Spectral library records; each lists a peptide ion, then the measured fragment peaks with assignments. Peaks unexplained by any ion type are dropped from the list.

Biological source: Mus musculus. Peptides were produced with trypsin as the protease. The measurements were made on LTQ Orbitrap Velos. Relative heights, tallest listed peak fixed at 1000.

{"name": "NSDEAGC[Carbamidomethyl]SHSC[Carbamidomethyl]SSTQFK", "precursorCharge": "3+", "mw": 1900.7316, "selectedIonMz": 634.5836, "peakList": [[101.071,97,"immonium Q"],[102.055,168,"immonium E"],[110.071,685,"immonium H"],[120.081,953,"immonium F"],[129.066,440,"internal-AG"],[129.102,852,"y1-H2O"],[130.086,567,"y1-NH3"],[133.043,201,"immonium C(cam)"],[147.113,812,"y1"],[157.061,919,"internal-SS-H2O"],[171.077,174,"internal-ST-H2O"],[174.087,1000,"a2"],[175.072,231,"internal-SS"],[184.072,202,"b2-H2O"],[185.056,467,"b2-NH3"],[189.087,114,"internal-ST"],[197.104,144,"internal-SH-CO"],[202.082,697,"b2"],[203.066,331,"internal-SD"],[212.102,79,"internal-TQ-H2O"],[217.082,260,"internal-DE-CO"],[225.098,287,"internal-SH"],[230.114,111,"internal-TQ"],[245.077,380,"internal-DE"],[248.070,87,"internal-C[Carbamidomethyl]S"],[276.171,160,"y2-H2O"],[294.181,956,"y2"],[299.099,174,"b3-H2O"],[300.082,221,"b3-NH3"],[314.098,115,"internal-SDE-H2O"],[316.114,109,"internal-DEA"],[317.109,157,"b3"],[332.109,121,"internal-SDE"],[404.230,170,"y3-H2O"],[405.212,255,"y3-NH3"],[422.237,111,"y3"],[442.153,84,"internal-GC[Carbamidomethyl]SH"],[472.160,84,"internal-C[Carbamidomethyl]SHS"],[523.287,154,"y4"],[541.239,199,"y9^2"],[610.322,83,"y5"],[693.281,304,"y12^2"],[697.361,152,"y6"],[728.803,176,"y13^2"],[784.310,91,"y14-H2O^2"],[857.391,199,"y7"],[944.414,560,"y8"],[1081.467,141,"y9"],[1168.508,128,"y10"]]}
Confidence: confident

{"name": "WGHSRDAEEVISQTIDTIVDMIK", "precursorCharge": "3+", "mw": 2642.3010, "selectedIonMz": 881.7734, "peakList": [[101.071,61,"immonium Q"],[102.055,56,"immonium E"],[104.053,41,"immonium M"],[110.071,102,"immonium H"],[129.102,56,"y1-H2O"],[130.086,67,"y1-NH3"],[147.113,164,"y1"],[159.092,191,"immonium W"],[185.165,45,"internal-VI-CO"],[187.144,133,"internal-TI-CO"],[199.072,33,"internal-DT-H2O"],[201.124,67,"internal-IS"],[213.160,30,"internal-VI"],[215.139,82,"internal-TI"],[216.098,179,"internal-SQ"],[217.082,51,"internal-DT"],[229.119,45,"internal-EV"],[247.074,53,"internal-DM"],[260.197,112,"y2"],[299.135,136,"internal-SQT-H2O"],[312.155,156,"internal-TID-H2O"],[317.146,93,"internal-SQT"],[328.187,74,"internal-IVD"],[330.166,174,"internal-TID"],[346.143,78,"internal-VDM"],[381.167,70,"b3"],[391.237,154,"y3"],[405.686,40,"b7^2"],[429.234,110,"internal-EVIS"],[459.228,47,"internal-IVDM"],[461.205,27,"b8-H2O^2"],[461.695,63,"b8-NH3^2"],[470.207,203,"b8^2"],[506.265,219,"y4"],[525.723,75,"b9-H2O^2"],[526.215,196,"b9-NH3^2"],[534.728,1000,"b9^2"],[575.256,56,"b10-H2O^2"],[575.752,75,"b10-NH3^2"],[584.262,369,"b10^2"],[605.333,202,"y5"],[624.299,30,"b5"],[640.804,41,"b11^2"],[675.309,77,"b12-H2O^2"],[684.318,32,"b12^2"],[718.419,71,"y6"],[739.329,54,"b6"],[819.465,113,"y7"],[911.413,33,"a8"],[934.490,202,"y8"],[939.407,162,"b8"],[1040.453,138,"a9"],[1047.577,107,"y9"],[1051.425,47,"b9-NH3"],[1068.448,707,"b9"],[1139.522,178,"a10"],[1148.623,98,"y10"],[1167.518,365,"b10"],[1252.607,143,"a11"],[1259.655,29,"y11-NH3"],[1280.602,111,"b11"],[1349.625,49,"b12-H2O"],[1363.715,67,"y12"],[1367.641,29,"b12"]]}
Confidence: confident

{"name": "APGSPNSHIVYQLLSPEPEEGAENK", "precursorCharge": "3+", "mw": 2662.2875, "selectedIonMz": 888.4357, "peakList": [[101.071,128,"immonium Q"],[102.055,59,"immonium E"],[110.071,126,"immonium H"],[129.102,190,"y1-H2O"],[136.076,412,"immonium Y"],[141.102,186,"a2"],[147.113,63,"y1"],[155.082,78,"internal-PG"],[157.097,100,"internal-SP-CO"],[169.097,127,"b2"],[185.092,109,"internal-SP"],[199.108,301,"internal-PE-CO"],[199.181,55,"internal-LL-CO"],[201.123,53,"internal-LS"],[209.091,54,"internal-PE-H2O"],[214.155,54,"internal-QL-CO"],[226.119,138,"b3"],[227.103,498,"internal-PE"],[227.176,51,"internal-LL"],[242.113,126,"internal-PGS"],[242.149,62,"internal-QL"],[244.129,69,"y2-NH3"],[258.109,46,"internal-EGA"],[261.156,206,"y2"],[263.139,61,"internal-VY"],[285.155,55,"a4"],[292.129,359,"internal-YQ"],[295.140,69,"b4-H2O"],[313.151,147,"b4"],[314.133,75,"internal-SPE"],[316.112,48,"internal-EEG"],[356.145,234,"internal-EPE"],[372.186,78,"y3-H2O"],[374.672,225,"b8^2"],[387.150,50,"internal-EEGA"],[390.198,84,"y3"],[405.213,70,"internal-YQL"],[413.166,85,"internal-PEEG"],[431.213,316,"b9^2"],[436.192,80,"internal-PNSH"],[437.200,133,"y8^2"],[453.200,54,"internal-PEPE"],[461.234,92,"y4"],[480.748,342,"b10^2"],[484.204,126,"internal-PEEGA"],[518.256,343,"y5"],[549.279,110,"internal-PNSHI"],[562.280,174,"b11^2"],[585.253,52,"y11-NH3^2"],[613.246,202,"internal-PEEGAE"],[626.309,290,"b12^2"],[629.288,55,"y6-H2O"],[647.296,245,"y6"],[730.328,57,"b8-H2O"],[748.336,318,"b8"],[776.336,71,"y7"],[833.425,118,"a9"],[855.383,86,"y8-H2O"],[856.370,133,"y8-NH3"],[861.420,262,"b9"],[873.393,1000,"y8"],[932.494,46,"a10"],[942.478,45,"b10-H2O"],[960.489,316,"b10"],[984.424,58,"y9-H2O"],[1002.433,68,"y9"],[1082.463,48,"y10-NH3"],[1099.489,455,"y10"],[1123.553,221,"b11"],[1186.520,258,"y11"],[1251.609,148,"b12"],[1299.604,75,"y12"],[1364.695,50,"b13"]]}
Confidence: confident